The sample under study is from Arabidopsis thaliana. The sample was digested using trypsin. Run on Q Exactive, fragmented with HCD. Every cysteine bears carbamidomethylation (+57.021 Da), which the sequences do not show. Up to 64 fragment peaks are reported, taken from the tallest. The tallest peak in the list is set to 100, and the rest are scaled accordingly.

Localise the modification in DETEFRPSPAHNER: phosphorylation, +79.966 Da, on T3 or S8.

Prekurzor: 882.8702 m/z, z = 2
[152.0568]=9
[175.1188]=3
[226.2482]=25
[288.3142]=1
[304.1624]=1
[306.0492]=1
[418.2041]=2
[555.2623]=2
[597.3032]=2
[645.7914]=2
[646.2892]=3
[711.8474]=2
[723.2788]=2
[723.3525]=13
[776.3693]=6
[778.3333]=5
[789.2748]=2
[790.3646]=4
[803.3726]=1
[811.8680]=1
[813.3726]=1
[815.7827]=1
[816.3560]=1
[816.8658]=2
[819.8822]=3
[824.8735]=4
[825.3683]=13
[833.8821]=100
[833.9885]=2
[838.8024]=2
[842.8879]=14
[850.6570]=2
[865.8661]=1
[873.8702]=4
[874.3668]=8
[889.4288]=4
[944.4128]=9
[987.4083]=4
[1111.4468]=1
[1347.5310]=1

The modified site is S8, giving DETEFRPS(ph)PAHNER. A modification at S8 accounts for y10²⁺ at 645.7914, b6 at 778.3333 and y8 at 987.4083, whereas one at T3 does not.

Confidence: 99%
Assigned peaks: y1 (175.1188) | y2 (304.1624) | y3 (418.2041) | y4 (555.2623) | y6 (723.3525) | y8 (987.4083) | y10²⁺ (645.7914) | y13²⁺ (825.3683) | b6 (778.3333) | b11 (1347.5310) | y8-H3PO4 (889.4288) | y12-H3PO4²⁺ (711.8474) | y13-H3PO4²⁺ (776.3693) | y13-H2O²⁺ (816.3560) | b8-H3PO4 (944.4128) | p-H3PO4²⁺ (833.8821) | p-H2O²⁺ (873.8702) | p-NH3²⁺ (874.3668) | y10²⁺ isotope (646.2892)